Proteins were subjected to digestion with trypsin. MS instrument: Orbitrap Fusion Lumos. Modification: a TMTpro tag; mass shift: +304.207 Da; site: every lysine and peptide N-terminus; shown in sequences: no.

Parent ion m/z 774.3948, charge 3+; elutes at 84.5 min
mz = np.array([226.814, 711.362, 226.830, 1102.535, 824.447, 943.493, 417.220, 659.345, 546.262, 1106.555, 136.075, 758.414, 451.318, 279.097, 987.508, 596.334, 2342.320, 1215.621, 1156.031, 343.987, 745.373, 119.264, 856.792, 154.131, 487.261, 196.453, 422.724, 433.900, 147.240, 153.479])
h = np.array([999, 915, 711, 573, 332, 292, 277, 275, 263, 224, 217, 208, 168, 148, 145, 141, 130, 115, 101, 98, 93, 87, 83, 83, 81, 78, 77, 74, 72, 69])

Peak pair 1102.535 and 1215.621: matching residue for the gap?
With a residue mass of 113.084, leucine or isoleucine (L/I) matches the gap of 113.086.

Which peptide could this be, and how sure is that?
YGADIYDIYGQVIEGQGR - confident, 99%

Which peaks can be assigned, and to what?
mz,ion
136.075,imm(Y)
279.097,YD internal
417.220,y4
546.262,y5
596.334,b3
659.345,y6
711.362,b4
758.414,y7
824.447,b5
943.493,y9
987.508,b6
1102.535,b7
1106.555,y10
1215.621,b8

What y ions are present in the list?
y4, y5, y6, y7, y9 and y10.

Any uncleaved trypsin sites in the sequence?
The peptide contains none.

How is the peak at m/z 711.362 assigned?
At m/z 711.362 the ion is b4, which denotes the first 4 residues (YGAD), charge 1+.